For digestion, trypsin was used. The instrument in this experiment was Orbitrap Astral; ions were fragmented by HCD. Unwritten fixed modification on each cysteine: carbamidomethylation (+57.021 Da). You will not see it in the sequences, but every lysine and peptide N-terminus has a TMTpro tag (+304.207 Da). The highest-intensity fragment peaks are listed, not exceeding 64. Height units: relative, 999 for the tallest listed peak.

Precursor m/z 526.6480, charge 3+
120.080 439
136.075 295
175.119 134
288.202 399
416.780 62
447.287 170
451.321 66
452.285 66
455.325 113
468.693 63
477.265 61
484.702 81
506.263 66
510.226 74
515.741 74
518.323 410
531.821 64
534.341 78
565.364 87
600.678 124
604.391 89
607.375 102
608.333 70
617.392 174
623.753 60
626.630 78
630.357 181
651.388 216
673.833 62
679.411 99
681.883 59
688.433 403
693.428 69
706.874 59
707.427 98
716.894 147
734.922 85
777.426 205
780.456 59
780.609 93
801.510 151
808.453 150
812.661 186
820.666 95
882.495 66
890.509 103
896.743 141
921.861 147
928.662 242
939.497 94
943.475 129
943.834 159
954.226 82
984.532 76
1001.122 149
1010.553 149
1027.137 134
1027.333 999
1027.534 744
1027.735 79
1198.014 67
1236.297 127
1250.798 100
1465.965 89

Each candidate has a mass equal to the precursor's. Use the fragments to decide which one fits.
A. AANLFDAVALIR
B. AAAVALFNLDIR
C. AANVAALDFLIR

Pick B, AAAVALFNLDIR. Matches (b and y ions) = 3 for A, 10 for B and 3 for C.

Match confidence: very strong, 99%
Assignments: 120.080 is immonium F; 175.119 is y1; 288.202 is y2; 447.287 is b2; 518.323 is b3; 617.392 is b4; 630.357 is y5; 688.433 is b5; 777.426 is y6; 801.510 is b6; 890.509 is y7